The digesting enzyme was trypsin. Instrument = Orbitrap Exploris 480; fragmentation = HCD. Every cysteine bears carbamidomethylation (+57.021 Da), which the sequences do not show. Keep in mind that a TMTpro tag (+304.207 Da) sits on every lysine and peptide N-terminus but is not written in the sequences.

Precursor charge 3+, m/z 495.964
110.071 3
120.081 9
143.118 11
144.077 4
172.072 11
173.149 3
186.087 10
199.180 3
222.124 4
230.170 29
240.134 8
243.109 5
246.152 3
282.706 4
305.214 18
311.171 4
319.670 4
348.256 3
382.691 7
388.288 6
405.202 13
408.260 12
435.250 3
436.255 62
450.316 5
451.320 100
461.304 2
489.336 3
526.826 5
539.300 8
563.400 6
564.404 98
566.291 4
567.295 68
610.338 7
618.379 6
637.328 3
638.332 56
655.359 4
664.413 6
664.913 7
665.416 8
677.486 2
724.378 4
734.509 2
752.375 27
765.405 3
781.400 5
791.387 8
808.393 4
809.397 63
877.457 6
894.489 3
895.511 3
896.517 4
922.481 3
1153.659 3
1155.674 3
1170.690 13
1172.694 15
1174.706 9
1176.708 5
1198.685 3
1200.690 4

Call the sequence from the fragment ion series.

The 3+ precursor ion, m/z 495.964, has neutral mass 1484.870 Da.

y series (read from the C-terminus; start 19.018, water plus a proton):
y1 451.320: +432.302 = K(+304.21)
y2 564.404: +113.084 = L/I
y3 677.486: +113.082 = L/I
y4 734.509: +57.023 = G
Delta (MH+ - last y): 751.37 = an unread stretch

b-ion series, N-terminus onward, starting at 1.007 (a proton):
b1 436.255: +435.248 = M with the terminal +304.21
b2 567.295: +131.040 = M
b3 638.332: +71.037 = A
b4 752.375: +114.043 = N
b5 809.397: +57.022 = G
b6 922.481: +113.084 = L/I
Subtract the last b ion from the whole peptide (MH+, less water): 545.39 = maybe K(+304.21) + L/I; order not shown

So the match is MMANGILK, and its mass works out to 1484.870 Da. The mass differences alone cannot distinguish L from I.

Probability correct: 99%
Peak labels: y1 +K at 451.320; y2 +L at 564.404; y2(2+) at 282.706; y3 +I at 677.486; y4 +G at 734.509; b1 +M at 436.255; b2 +M at 567.295; b3 +A at 638.332; b4 +N at 752.375; b5 +G at 809.397; b6 +I at 922.481; b5-18 at 791.387; a1 at 408.260; a2 at 539.300; a3 at 610.338; a4 at 724.378; a5 at 781.400; a6 at 894.489; int. NG-28 at 144.077; int. NG at 172.072; int. AN at 186.087; int. ANG at 243.109; intact tag at 305.214